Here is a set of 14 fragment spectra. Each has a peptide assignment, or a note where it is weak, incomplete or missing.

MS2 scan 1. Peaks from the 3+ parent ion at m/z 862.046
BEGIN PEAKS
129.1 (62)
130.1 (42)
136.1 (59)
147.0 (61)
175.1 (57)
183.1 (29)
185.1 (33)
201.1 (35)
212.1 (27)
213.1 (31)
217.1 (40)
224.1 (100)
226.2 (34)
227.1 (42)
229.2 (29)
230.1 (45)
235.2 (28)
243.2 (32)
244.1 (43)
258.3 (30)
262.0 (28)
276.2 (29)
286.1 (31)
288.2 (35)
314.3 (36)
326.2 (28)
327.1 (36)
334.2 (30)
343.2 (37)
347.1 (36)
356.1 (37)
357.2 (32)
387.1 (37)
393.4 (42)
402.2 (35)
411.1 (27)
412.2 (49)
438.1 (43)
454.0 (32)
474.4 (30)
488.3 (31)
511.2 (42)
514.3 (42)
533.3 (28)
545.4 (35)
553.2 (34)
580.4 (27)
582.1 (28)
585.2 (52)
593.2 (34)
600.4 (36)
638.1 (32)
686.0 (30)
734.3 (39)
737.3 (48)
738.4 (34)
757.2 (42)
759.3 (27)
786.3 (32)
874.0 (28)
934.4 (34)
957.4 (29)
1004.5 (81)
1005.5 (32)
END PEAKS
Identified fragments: no assignments
Sequence: unknown

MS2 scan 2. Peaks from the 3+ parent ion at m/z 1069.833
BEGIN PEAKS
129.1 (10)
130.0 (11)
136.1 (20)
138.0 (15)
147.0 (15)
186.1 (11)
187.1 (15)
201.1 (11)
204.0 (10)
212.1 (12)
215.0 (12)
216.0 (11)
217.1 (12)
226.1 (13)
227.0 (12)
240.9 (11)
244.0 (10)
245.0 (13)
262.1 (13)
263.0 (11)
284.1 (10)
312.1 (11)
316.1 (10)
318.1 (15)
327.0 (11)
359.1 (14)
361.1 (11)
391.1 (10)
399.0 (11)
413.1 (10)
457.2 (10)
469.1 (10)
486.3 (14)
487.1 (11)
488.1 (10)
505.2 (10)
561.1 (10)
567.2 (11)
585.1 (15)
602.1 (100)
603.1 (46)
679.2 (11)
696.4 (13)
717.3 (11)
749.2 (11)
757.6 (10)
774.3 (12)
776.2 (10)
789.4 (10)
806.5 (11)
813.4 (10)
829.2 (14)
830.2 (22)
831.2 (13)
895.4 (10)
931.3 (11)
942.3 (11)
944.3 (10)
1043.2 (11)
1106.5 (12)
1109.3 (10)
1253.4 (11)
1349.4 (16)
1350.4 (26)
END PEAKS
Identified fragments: no assignments
Sequence: not identified

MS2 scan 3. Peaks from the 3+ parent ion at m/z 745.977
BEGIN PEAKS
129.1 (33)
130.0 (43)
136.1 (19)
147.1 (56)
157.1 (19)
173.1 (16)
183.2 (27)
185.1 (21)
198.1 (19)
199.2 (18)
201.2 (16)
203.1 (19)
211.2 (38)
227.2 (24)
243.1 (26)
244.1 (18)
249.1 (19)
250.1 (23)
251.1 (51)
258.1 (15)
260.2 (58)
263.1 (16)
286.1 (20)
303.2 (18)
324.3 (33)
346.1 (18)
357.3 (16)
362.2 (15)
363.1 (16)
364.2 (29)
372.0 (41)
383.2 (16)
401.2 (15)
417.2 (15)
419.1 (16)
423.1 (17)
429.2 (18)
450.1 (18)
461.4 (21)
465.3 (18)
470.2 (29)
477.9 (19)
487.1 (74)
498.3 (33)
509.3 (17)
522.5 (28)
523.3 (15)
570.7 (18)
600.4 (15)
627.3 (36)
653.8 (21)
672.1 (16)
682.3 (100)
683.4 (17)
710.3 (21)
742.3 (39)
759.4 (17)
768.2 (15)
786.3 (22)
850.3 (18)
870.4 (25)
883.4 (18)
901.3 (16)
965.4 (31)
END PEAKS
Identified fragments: 147.1 (y1); 498.3 (y4); 627.3 (y5); 742.3 (y6); 570.7 (y9++); 243.1 (b2); 429.2 (b3); 129.1 (y1-H2O); 759.4 (y7-H3PO4); 401.2 (a3)
Sequence: EIWAAT[+79.9663]DDLWPDDEGLT[+79.9663]K isolated at M+1
Confidence: confident, 98%

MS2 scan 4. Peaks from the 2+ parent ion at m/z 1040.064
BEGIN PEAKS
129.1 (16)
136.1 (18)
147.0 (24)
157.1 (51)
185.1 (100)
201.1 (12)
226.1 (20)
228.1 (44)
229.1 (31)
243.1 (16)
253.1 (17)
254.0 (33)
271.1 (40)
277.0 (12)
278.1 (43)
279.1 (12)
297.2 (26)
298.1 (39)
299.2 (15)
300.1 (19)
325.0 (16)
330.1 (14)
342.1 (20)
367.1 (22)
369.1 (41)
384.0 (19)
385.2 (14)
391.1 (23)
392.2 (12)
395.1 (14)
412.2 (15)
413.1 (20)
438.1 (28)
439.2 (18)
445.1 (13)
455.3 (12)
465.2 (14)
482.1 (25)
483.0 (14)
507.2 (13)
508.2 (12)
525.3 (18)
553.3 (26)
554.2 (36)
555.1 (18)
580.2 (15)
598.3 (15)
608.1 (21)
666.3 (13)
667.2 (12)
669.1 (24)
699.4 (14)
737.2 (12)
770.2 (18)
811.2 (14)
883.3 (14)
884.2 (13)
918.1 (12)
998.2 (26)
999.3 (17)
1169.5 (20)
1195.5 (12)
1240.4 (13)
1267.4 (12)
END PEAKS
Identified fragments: 455.3 (y3); 554.2 (y4); 669.1 (y5); 770.2 (y6); 883.3 (y7); 998.2 (y8); 228.1 (b2); 157.1 (y1-H2O); 271.1 (y2-NH3); 438.1 (b4-H2O or y3-NH3); 999.3 (y8 isotope)
Sequence: NIVELRLAGLDITDVS[+79.9663]LR isolated at M+2
Confidence: possible, 50%
Close rivals: N[+0.9840]IVELRLAGLDITDVS[+79.9663]LR isolated at M+1 (possible, 45%)

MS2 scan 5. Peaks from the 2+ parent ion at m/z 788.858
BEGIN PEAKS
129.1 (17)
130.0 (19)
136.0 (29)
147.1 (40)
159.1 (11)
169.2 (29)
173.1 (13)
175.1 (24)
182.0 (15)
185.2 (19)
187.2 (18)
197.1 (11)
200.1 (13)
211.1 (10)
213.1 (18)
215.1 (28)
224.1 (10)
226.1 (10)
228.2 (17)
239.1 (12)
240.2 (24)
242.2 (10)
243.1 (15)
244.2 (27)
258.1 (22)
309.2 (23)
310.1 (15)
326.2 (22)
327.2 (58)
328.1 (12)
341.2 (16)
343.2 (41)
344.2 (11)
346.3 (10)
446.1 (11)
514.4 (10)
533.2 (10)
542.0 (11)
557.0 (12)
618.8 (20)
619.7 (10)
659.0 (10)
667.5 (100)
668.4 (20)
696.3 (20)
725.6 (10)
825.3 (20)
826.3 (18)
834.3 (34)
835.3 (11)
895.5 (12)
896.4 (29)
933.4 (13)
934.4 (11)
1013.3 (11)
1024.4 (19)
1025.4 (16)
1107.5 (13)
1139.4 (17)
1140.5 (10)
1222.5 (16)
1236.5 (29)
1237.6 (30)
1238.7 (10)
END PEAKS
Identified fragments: 147.1 (y1); 1107.5 (y9); 1236.5 (y10); 618.8 (y10++); 667.5 (y11++); 244.2 (b2); 341.2 (b3); 129.1 (y1-H2O); 130.0 (y1-NH3); 258.1 (y2-NH3); 226.1 (b2-H2O)
Sequence: WGPESGSKY[+79.9663]ETKK
Confidence: possible, 60%
Close rivals: WGPESGS[+79.9663]KYETKK (unlikely, 30%); WGPES[+79.9663]GSKYETKK (unlikely, 10%)

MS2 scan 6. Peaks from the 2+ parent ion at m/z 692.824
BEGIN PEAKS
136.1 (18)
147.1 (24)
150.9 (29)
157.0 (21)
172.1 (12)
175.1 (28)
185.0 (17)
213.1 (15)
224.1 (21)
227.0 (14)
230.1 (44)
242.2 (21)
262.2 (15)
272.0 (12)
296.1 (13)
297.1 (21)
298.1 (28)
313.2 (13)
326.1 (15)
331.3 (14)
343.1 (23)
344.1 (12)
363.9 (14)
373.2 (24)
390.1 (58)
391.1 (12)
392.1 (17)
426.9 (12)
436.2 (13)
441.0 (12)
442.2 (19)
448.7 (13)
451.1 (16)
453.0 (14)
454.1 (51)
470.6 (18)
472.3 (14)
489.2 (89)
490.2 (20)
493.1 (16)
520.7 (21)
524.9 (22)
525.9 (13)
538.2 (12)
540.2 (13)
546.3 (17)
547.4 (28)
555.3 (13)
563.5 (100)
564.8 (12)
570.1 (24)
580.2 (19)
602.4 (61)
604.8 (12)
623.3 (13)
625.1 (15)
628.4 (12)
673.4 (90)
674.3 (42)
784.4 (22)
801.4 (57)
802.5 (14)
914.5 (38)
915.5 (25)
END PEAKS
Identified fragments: 147.1 (y1); 185.0 (b2); 313.2 (b3); 442.2 (b4); 673.4 (b6); 801.4 (b7); 242.2 (y2-H2O); 296.1 (b3-NH3); 784.4 (b7-NH3); 157.0 (a2); 674.3 (b6 isotope); 802.5 (b7 isotope)
Sequence: AIQEQCQRS[+79.9663]LK isolated at M+1
Confidence: possible, 55%
Close rivals: S[+79.9663]HSPSPRHSRR isolated at M+1 (unlikely, 10%); AIQEQCQ[+0.9840]RS[+79.9663]LK (unlikely, 10%)

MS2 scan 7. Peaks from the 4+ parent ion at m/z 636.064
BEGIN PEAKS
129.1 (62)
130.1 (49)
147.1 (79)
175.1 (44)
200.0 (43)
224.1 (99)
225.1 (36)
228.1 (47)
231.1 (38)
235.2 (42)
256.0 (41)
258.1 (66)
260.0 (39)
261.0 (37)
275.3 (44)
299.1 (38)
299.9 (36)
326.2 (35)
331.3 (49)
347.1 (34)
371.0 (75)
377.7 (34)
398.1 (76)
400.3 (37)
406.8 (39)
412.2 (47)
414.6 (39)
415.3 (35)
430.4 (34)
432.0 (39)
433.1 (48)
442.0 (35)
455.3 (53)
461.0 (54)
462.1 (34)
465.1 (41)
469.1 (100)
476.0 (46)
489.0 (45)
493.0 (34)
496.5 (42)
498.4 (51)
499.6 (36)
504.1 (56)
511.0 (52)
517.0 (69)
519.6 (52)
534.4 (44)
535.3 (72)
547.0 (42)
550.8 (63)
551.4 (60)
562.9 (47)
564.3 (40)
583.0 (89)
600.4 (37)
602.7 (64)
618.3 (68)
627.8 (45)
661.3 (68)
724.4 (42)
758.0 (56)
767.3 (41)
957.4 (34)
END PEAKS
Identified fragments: no assignments
Sequence: no peptide assigned

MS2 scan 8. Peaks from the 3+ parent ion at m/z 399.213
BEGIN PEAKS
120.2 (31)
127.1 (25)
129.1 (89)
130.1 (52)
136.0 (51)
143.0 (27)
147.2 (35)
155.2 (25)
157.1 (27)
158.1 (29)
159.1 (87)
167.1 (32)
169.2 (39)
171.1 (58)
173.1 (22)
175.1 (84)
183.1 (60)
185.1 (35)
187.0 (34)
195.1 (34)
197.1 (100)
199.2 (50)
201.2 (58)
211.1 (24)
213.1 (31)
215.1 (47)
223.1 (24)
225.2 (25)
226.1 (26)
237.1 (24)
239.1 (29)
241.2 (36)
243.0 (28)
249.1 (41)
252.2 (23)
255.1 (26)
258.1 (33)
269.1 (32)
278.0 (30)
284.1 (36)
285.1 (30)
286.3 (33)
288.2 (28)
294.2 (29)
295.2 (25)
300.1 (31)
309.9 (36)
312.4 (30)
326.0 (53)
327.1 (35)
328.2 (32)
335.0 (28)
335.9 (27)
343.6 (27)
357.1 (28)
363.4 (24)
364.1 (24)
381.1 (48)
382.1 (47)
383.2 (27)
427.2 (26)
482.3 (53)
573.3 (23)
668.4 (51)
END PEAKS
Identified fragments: no assignments
Sequence: none found

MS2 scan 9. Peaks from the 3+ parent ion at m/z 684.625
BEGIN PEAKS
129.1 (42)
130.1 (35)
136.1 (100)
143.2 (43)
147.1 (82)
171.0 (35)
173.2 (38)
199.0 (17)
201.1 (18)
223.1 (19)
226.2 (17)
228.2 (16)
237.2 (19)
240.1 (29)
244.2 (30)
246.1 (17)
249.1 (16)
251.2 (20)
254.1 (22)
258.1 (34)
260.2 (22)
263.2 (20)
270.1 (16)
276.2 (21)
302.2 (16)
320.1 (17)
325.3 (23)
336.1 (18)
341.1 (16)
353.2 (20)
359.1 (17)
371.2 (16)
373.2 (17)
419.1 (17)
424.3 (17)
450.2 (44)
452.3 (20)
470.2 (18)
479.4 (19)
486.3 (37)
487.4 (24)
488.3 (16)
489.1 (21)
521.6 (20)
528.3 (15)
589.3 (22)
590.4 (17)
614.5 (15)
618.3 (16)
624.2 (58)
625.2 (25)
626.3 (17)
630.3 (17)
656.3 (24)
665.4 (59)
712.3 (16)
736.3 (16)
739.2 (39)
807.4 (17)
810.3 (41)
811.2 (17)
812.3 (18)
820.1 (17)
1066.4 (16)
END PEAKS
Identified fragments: no assignments
Sequence: unknown

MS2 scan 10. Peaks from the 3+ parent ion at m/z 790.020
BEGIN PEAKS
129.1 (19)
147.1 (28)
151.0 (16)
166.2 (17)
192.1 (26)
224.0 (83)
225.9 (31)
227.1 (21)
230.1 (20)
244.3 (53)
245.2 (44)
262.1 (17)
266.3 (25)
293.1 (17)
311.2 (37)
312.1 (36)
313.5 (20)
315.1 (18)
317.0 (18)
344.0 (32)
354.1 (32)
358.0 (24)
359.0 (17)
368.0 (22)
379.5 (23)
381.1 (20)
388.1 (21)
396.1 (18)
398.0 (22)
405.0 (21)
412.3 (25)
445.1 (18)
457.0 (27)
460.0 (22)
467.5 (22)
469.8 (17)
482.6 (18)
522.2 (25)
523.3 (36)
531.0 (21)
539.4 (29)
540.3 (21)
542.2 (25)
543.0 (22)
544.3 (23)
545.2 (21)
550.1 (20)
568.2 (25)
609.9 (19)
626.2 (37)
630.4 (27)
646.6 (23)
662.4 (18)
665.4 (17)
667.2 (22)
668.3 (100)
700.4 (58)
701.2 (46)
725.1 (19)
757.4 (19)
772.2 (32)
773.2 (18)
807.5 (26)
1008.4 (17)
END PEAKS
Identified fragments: no assignments
Sequence: unassigned

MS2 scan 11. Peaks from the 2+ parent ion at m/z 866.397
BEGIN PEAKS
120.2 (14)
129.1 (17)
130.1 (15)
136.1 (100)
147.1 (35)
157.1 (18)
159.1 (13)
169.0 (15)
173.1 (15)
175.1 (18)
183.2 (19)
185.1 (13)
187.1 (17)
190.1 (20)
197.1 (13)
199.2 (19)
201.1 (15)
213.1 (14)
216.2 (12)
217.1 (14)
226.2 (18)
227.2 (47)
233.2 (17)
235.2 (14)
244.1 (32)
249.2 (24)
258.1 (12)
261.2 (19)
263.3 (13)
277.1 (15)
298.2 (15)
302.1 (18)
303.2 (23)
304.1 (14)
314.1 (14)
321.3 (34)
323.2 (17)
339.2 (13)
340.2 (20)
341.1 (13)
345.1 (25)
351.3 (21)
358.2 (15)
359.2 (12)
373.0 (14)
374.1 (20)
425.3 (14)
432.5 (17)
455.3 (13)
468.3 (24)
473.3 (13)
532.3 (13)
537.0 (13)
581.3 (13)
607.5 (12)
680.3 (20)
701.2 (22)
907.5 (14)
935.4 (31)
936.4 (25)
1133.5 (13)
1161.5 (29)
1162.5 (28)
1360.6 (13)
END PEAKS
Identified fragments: no assignments
Sequence: none found

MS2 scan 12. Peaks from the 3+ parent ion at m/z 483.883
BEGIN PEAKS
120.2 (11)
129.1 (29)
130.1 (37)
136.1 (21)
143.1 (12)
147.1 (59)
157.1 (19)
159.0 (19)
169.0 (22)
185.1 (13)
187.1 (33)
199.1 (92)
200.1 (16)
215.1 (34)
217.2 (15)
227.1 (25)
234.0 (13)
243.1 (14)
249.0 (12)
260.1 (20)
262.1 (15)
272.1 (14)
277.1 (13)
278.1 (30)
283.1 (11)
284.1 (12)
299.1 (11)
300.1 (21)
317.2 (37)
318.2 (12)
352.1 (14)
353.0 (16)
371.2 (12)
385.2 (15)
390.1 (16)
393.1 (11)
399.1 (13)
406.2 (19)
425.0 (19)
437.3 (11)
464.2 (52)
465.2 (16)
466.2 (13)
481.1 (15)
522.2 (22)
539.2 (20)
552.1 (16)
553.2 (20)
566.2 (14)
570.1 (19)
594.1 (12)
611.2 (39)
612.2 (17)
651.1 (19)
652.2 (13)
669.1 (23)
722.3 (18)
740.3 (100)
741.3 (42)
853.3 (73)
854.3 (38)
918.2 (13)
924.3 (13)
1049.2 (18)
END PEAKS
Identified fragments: 147.1 (y1); 260.1 (y2); 317.2 (y5++); 481.1 (y7++); 669.1 (b6); 129.1 (y1-H2O); 611.2 (y11-H3PO4++); 187.1 (y3++ or b4++); 120.2 (imm F)
Sequence: EEGGDT[+79.9663]FLM[+15.9949]IIK isolated at M+1
Confidence: probable, 90%

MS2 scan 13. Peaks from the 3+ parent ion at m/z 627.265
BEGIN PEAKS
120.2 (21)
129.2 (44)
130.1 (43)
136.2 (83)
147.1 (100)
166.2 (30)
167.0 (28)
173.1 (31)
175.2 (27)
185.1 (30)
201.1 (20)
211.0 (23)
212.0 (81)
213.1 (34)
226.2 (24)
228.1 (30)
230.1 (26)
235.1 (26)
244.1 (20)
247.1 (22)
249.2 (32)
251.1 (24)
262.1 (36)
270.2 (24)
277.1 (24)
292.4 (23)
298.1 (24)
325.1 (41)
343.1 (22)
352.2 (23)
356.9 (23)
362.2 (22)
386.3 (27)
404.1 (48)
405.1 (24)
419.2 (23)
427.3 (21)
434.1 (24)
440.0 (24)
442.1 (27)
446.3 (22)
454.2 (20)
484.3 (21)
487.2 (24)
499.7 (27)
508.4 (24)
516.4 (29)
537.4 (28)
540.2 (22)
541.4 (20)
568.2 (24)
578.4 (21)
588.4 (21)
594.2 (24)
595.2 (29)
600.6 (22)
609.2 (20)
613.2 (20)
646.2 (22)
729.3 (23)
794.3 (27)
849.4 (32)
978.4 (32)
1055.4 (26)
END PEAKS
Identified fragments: 147.1 (y1); 270.2 (b2); 185.1 (b3++); 298.1 (b5++); 794.3 (b13++); 129.2 (y1-H2O); 277.1 (y2-NH3); 404.1 (y3-H2O); 352.2 (b3-NH3); 120.2 (imm F)
Sequence: [+42.0106]-VKVEPSDS[+79.9663]LPT[+79.9663]CQFK
Confidence: possible, 40%
Close rivals: [+42.0106]-VKVEPS[+79.9663]DSLPT[+79.9663]CQFK (unlikely, 30%); [+42.0106]-VKVEPS[+79.9663]DS[+79.9663]LPTCQFK (unlikely, 25%)

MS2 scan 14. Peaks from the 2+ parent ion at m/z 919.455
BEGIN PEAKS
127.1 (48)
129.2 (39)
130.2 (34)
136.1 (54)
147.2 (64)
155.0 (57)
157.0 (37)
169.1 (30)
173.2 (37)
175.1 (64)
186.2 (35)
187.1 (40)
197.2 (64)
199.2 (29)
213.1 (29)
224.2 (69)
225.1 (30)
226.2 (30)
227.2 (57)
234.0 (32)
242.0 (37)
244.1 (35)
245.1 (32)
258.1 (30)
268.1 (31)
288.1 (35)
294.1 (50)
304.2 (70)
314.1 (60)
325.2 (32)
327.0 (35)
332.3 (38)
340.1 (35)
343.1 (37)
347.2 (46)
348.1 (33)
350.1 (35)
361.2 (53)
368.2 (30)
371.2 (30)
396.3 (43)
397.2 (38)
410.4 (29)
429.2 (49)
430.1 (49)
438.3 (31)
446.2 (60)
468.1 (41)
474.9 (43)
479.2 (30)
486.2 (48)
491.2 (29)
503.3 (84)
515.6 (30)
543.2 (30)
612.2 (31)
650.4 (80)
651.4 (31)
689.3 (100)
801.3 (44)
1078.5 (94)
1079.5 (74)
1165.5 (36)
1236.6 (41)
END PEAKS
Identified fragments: no assignments
Sequence: unassigned

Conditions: The specimen is from Mus musculus. Instrument of acquisition: Orbitrap Fusion Lumos. Low-resolution MS/MS; allow 0.5 m/z on fragment masses.